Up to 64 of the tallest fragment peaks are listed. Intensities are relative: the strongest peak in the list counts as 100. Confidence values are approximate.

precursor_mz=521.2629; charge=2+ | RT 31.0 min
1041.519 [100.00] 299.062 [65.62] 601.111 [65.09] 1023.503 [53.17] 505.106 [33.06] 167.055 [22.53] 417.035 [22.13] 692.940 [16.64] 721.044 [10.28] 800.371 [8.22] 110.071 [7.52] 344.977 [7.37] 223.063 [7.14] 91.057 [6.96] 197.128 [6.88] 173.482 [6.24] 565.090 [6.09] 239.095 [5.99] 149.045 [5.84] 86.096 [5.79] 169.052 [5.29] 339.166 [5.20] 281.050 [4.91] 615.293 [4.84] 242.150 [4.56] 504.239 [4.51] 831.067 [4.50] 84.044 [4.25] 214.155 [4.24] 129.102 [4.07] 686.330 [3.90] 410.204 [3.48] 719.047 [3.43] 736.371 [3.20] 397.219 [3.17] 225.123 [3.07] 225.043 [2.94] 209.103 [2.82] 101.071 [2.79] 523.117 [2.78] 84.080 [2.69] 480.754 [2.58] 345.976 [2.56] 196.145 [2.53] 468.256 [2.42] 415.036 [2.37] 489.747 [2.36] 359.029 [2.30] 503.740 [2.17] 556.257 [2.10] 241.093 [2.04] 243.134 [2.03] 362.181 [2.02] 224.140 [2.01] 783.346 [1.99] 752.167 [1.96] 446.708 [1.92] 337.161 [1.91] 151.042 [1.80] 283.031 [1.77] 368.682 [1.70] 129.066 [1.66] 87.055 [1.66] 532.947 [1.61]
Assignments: 84.044 = Q-NH3 immonium; 86.096 = L/I immonium; 87.055 = N immonium; 101.071 = a1; 110.071 = H immonium; 214.155 = a2; 224.140 = b2-H2O; 225.123 = b2-NH3; 242.150 = b2; 243.134 = y2-NH3; 339.166 = b3-NH3; 397.219 = y3; 410.204 = b4-NH3; 446.708 = b8-H2O^2; 468.256 = y4; 556.257 = b5-H2O; 615.293 = y5; 686.330 = y6; 736.371 = y7-CH4SO; 783.346 = y7-NH3; 800.371 = y7; 1041.519 = parent
ID: QLNAM(+15.99)AHQI (90%)
Mods: oxidation on M5
Chemical formula: C43H72N14O14S
Calculated monoisotopic mass: 1040.5073 Da
Mass error: +3.8 ppm
Explained intensity: 30%
Backbone bonds with an ion: 5 of 8
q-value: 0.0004
Source protein: E3 ubiquitin-protein ligase AMFR (AMFR, Q9UKV5)
Position in protein: 456-464
Protein's organism: Homo sapiens
Measured neutral mass: 1040.511 Da
Residues whose order the peaks leave open: Q1-L2, H7-I9

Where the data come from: Derived from Homo sapiens. Sample details: run type: fraction series; strain: SK-N-MC expressing HLA-A*02:01; material: cells; health: Ewing sarcoma; treatment: untreated; extract: HLA class I peptides (bb7.2 immunoprecipitation); fraction: 6. Keep in mind that nobody digested this sample with a protease before measuring it. Instrument = Orbitrap Fusion.